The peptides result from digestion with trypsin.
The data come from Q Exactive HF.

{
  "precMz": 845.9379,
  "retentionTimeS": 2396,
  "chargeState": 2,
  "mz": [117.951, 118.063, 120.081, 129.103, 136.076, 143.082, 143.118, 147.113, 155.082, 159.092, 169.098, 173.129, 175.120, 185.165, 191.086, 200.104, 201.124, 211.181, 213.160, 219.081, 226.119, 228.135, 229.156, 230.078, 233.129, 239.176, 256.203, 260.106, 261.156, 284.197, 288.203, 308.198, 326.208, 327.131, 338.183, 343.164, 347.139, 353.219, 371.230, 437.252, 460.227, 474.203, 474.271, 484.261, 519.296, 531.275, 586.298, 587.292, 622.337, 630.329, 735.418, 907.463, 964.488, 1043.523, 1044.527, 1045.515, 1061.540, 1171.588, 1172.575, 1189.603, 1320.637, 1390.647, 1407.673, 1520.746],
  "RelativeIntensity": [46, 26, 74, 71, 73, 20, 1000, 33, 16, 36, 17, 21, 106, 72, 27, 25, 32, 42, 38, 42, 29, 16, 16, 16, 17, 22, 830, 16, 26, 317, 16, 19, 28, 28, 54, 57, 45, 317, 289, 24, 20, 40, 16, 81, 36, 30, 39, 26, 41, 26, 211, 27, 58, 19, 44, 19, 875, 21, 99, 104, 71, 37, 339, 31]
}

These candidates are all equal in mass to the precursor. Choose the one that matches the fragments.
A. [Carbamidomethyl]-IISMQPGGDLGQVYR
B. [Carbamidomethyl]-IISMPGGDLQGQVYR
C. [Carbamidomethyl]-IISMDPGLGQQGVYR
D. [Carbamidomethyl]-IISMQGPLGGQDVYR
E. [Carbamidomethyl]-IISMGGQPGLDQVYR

Candidate A, [Carbamidomethyl]-IISMQPGGDLGQVYR.

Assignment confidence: 85%
What each peak is: {"imm. Y": 136.076, "a1": 143.118, "internal PG": 155.082, "internal IS-CO": 173.129, "y1": 175.120, "internal SM-CO": 191.086, "internal IS": 201.124, "internal SM": 219.081, "internal QP": 226.119, "internal QV": 228.135, "internal GGD": 230.078, "a2": 256.203, "internal MQ": 260.106, "b2": 284.197, "internal PGGD": 327.131, "y2": 338.183, "internal GGDL": 343.164, "internal SMQ": 347.139, "b3-H2O": 353.219, "b3": 371.230, "y3": 437.252, "internal ISMQ": 460.227, "b4-H2O": 484.261, "y10++": 531.275, "y11-H2O++": 586.298, "y5": 622.337, "b5": 630.329, "y6": 735.418, "y8": 907.463, "y9": 964.488, "y10-H2O": 1043.523, "y10": 1061.540, "y11-H2O": 1171.588, "y11-NH3": 1172.575, "y11": 1189.603, "y12": 1320.637, "y13-NH3": 1390.647, "y13": 1407.673, "y14": 1520.746}